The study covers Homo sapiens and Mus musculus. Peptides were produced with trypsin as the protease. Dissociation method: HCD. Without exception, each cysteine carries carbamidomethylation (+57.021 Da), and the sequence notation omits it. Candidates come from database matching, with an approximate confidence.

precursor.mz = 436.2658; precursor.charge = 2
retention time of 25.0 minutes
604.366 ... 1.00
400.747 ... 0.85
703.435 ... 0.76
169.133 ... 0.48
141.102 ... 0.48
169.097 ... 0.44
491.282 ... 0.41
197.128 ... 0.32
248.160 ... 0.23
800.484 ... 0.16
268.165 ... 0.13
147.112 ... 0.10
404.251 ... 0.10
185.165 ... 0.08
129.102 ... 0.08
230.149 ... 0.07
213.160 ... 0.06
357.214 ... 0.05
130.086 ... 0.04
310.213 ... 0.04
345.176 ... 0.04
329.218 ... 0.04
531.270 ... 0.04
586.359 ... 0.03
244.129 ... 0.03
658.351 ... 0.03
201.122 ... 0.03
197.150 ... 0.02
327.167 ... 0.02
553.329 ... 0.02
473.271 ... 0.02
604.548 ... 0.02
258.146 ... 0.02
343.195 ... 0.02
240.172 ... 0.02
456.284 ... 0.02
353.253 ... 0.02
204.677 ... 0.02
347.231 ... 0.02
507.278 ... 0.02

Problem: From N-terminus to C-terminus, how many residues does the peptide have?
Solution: 9 residues.

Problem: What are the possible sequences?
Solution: {"APVISGVTK": "99%"}

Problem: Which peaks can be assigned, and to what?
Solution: 129.102 y1-H2O, 130.086 y1-NH3, 141.102 a2, 147.112 y1, 169.097 b2, 169.133 internal-PV-CO, 185.165 internal-VI-CO, 197.128 internal-PV, 201.122 internal-IS, 213.160 internal-VI, 230.149 y2-H2O, 240.172 a3, 244.129 internal-SGV, 248.160 y2, 258.146 internal-ISG, 268.165 b3, 310.213 internal-PVI, 329.218 y3-H2O, 345.176 internal-SGVT, 347.231 y3, 357.214 internal-VISG, 400.747 y8 2+, 404.251 y4, 473.271 y5-H2O, 491.282 y5, 586.359 y6-H2O, 604.366 y6, 703.435 y7, 800.484 y8

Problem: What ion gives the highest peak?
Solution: The signal at m/z 604.366 corresponds to y6, namely the last 6 residues (ISGVTK), charge 1+.

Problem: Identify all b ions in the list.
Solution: b2 and b3.